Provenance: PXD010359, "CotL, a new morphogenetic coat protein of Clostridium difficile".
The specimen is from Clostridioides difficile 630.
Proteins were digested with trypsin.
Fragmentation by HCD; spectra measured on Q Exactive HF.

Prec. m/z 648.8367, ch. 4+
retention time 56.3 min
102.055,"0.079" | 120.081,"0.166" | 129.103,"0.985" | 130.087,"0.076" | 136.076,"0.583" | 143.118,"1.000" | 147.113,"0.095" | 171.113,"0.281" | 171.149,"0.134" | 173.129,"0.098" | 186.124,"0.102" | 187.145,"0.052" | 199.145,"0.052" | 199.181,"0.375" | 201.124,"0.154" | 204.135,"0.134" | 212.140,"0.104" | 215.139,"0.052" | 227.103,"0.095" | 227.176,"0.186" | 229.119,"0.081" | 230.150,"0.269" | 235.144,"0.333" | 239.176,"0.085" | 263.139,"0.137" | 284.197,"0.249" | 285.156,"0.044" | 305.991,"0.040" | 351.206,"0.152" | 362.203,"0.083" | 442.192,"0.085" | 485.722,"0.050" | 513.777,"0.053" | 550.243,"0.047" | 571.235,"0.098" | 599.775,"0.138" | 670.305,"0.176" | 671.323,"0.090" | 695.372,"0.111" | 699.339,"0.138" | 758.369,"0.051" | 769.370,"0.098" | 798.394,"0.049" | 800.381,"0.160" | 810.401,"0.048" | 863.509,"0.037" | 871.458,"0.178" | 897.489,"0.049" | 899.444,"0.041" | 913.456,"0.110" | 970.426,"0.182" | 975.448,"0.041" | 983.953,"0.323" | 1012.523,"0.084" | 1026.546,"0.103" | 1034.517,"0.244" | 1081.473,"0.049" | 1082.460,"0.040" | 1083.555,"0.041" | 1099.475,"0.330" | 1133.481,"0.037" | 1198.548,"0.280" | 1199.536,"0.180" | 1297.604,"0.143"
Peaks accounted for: y1 at 147.11, y2 at 204.14, y3 at 351.21, y6 at 695.37, y7 at 810.40, y8 at 970.43, y8++ at 485.72, y9 at 1099.48, y9++ at 550.24, y10 at 1198.55, y10++ at 599.78, y11 at 1297.60, y17++ at 983.95, b2 at 171.11, b3 at 284.20, y1-H2O at 129.10, y1-NH3 at 130.09, y2-H2O at 186.12, y9-H2O at 1081.47, y9-NH3 at 1082.46, y17-NH3++ at 975.45, a2 at 143.12, internal PESQ at 442.19, internal PESQE at 571.24, internal PESQEV at 670.31, immonium E at 102.06, immonium F at 120.08
Proposed sequence: GIIITKPESQEVVVEC(cam)N(deam)SKEFGK
Conf.: 0.99
Other candidates: none
Modifications: carbamidomethylation on C16 and deamidation on N17; Molecular formula: C113H186N28O39S; Precursor error: +0.9 ppm; Matched intensity: 54%; Bond coverage: 12 of 22; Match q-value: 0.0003; Neutral mass: 2591.318 Da; Stretches of unproven order: G1-I2, I4-K6, P7-V12, S18-E20